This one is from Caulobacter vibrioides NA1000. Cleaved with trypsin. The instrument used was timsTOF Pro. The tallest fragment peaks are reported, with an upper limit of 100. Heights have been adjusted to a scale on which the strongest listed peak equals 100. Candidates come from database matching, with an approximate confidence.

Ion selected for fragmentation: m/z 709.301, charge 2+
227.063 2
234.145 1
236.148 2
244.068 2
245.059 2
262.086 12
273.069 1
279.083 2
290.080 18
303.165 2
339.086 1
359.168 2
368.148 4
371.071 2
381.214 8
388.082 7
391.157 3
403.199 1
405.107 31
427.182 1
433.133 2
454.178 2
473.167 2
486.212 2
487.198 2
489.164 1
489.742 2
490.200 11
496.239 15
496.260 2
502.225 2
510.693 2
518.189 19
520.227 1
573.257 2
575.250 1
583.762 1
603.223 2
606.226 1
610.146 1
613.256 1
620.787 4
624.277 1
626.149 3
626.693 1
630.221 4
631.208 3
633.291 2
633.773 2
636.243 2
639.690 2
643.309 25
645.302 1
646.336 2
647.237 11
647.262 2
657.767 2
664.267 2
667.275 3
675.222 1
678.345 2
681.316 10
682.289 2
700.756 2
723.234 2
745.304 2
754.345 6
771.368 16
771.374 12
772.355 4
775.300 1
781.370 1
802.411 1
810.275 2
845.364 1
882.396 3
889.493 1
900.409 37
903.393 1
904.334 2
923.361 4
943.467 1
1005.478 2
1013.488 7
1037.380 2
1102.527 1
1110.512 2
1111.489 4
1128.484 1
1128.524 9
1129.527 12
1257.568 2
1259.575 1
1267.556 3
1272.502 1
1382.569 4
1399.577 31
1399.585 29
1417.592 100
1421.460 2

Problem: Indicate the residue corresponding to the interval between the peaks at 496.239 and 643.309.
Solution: The difference is 147.070, which corresponds to phenylalanine (F), residue mass 147.068.

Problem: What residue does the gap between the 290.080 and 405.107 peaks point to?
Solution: The gap equals 115.027 and corresponds to aspartate (D), which has a residue mass of 115.027.

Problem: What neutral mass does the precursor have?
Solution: Evaluating 2 × (m/z − 1.00728) gives 1416.587 Da.

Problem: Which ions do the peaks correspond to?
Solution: 234.15 y2 +SK, 381.21 y3 +F, 496.24 y4 +D, 643.31 y5 +F, 771.37 y6 +Q, 900.41 y7 +E, 1013.49 y8 +L, 1128.52 y9 +D, 1257.57 y10 +E, 290.08 b2 +C[+57.0215]E, 405.11 b3 +D, 518.19 b4 +L, 647.24 b5 +E, 775.30 b6 +Q, 1037.38 b8 +FD, 754.35 y6-NH3, 882.40 y7-H2O, 1110.51 y9-H2O, 1111.49 y9-NH3, 262.09 a2, 490.20 a4, 1417.59 parent, 1129.53 y9 iso1

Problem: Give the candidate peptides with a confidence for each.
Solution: C[+57.0215]EDLEQFDFSK
Est. probability: 99%